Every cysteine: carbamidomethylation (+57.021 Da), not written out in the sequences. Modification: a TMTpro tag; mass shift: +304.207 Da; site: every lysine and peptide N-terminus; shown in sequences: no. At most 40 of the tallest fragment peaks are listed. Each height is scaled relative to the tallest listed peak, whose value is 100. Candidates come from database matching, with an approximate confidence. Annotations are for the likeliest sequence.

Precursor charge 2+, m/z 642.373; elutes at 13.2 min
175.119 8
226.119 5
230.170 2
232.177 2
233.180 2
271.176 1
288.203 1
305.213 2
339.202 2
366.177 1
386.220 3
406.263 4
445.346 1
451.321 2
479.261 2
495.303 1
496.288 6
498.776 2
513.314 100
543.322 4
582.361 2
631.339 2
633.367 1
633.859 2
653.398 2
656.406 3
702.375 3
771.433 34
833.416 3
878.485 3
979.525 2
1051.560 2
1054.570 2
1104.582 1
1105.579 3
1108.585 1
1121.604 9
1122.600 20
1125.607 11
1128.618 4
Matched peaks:
175.119: y1 +R
288.203: y2 +L
513.314: y4 +PQ
878.485: y7 +HLD
406.263: b1 +T
543.322: b2 +H
656.406: b3 +L
771.433: b4 +D
386.220: b4++
498.776: b6++ +PQ
271.176: y2-NH3
495.303: y4-H2O
496.288: y4-NH3
979.525: b6-NH3
633.367: p-H2O++
633.859: p-NH3++
226.119: int PQ
339.202: int PQL
366.177: int HLD
305.213: cleaved tag
Interpretation: THLDPQLR (confidence 0.99)
Modified residues: only the fixed ones
Calculated monoisotopic mass: 1282.7318 Da
Matched intensity: 71%
Backbone bonds with an ion: 6 of 7
Observed mass: 1282.731 Da
Residues the ladder does not order: P5-Q6

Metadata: Derived from Mus musculus. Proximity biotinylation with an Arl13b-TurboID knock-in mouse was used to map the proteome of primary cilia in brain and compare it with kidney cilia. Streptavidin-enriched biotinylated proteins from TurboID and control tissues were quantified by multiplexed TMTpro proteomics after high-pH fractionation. Conditions of this sample: extract: streptavidin-enriched biotinylated proteins; fraction: fraction 5. Proteins were subjected to digestion with trypsin. Fragmentation used: HCD.